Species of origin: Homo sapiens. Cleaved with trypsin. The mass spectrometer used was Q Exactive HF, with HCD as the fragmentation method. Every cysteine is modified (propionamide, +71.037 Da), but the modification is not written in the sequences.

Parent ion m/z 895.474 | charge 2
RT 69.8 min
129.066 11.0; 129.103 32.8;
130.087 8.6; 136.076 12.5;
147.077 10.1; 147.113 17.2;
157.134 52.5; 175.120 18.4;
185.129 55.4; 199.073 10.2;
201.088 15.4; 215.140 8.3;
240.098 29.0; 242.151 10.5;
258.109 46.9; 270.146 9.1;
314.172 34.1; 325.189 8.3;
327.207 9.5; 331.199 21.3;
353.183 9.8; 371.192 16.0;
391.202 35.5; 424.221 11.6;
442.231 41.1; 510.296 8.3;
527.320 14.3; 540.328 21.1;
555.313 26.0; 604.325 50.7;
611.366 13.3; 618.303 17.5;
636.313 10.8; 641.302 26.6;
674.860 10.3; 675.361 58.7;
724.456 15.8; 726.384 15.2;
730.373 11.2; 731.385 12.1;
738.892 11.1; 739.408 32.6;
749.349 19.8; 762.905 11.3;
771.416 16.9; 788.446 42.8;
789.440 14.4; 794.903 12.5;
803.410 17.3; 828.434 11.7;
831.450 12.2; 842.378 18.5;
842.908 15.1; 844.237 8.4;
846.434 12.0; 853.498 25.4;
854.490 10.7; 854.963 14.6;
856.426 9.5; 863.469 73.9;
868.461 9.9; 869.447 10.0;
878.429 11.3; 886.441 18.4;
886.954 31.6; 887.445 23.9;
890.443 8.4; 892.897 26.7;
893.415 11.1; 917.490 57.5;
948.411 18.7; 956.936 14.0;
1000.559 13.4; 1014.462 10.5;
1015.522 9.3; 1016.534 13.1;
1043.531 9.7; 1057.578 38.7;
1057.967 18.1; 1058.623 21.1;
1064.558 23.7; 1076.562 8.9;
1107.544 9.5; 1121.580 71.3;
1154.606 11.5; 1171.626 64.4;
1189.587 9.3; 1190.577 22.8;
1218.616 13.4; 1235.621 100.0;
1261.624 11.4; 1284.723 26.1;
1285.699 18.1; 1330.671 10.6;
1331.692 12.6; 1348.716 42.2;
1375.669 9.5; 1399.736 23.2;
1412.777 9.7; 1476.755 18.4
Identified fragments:
1235.621: y(11)
863.469: parent-64^2
1121.580: y(10)
1171.626: y(11)-64
675.361: y(6)
917.490: y(8)
185.129: b(2)
157.134: a(2)
604.325: y(5)
258.109: internal-EQ
788.446: y(7)
1348.716: y(12)
442.231: b(4)
1057.578: y(10)-64
391.202: y(3)
314.172: b(3)
129.103: y(1)-18
886.954: parent-17^2
240.098: internal-EQ-18
555.313: b(5)
1064.558: y(9)
1399.736: b(13)
540.328: y(5)-64
1476.755: y(13)
803.410: y(14)^2
147.113: y(1)
771.416: y(7)-17
371.192: internal-LEQ
726.384: b(7)
527.320: a(5)
1000.559: y(9)-64
611.366: y(6)-64
1331.692: y(12)-17
424.221: b(4)-18
730.373: y(13)-17^2
738.892: y(13)^2
129.066: internal-AG
242.151: internal-QL
674.860: y(12)^2
353.183: internal-LEQ-18
856.426: b(8)-17
130.087: y(1)-17
Leading candidate: ALEQLNGFELAGRPM(+15.99)K
Conf.: 0.99
Lower-ranked matches: none in contention
Elemental formula: C78H128N22O24S
Intensity explained: 61%
Cleavages seen: 12 of 15
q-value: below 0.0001
Precursor neutral mass: 1788.933 Da
Order not fixed by the main ion series: A1-L2, G12-R13, P14-M15